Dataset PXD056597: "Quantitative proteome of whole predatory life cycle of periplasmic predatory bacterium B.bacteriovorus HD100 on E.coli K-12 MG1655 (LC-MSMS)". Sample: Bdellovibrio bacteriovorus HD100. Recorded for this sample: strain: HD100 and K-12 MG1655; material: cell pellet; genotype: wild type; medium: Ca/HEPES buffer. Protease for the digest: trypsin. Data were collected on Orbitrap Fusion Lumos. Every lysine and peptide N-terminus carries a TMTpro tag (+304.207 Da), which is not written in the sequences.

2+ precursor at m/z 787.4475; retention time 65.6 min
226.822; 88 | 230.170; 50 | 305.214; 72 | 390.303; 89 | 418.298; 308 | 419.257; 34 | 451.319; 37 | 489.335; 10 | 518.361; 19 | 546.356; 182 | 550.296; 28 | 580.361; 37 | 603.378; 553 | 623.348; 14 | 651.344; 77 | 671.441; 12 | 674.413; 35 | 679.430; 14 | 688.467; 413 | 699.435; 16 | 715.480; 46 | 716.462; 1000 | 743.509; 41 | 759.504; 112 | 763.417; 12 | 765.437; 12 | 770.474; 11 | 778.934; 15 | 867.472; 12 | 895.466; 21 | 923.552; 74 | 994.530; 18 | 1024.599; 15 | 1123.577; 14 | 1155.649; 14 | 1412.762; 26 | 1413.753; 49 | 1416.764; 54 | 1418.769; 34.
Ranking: {"NMTPFVEK": "probable"}
Mods: only the fixed ones
Error: -1.7 ppm
Matched intensity: 14%
Organism: Bdellovibrio bacteriovorus
Precursor neutral mass: 1572.880 Da
Order not shown by the fragments: P4-F5
Fragment annotation:
- tag ion, 305.214
- b1, 419.257
- y1, 451.319
- b2, 550.296
- y2, 580.361
- a3, 623.348
- b3, 651.344
- y3, 679.430
- p-NH3++, 778.934
- a5, 867.472
- b5, 895.466
- y5, 923.552
- b6, 994.530
- y6, 1024.599
- b7, 1123.577
- y7, 1155.649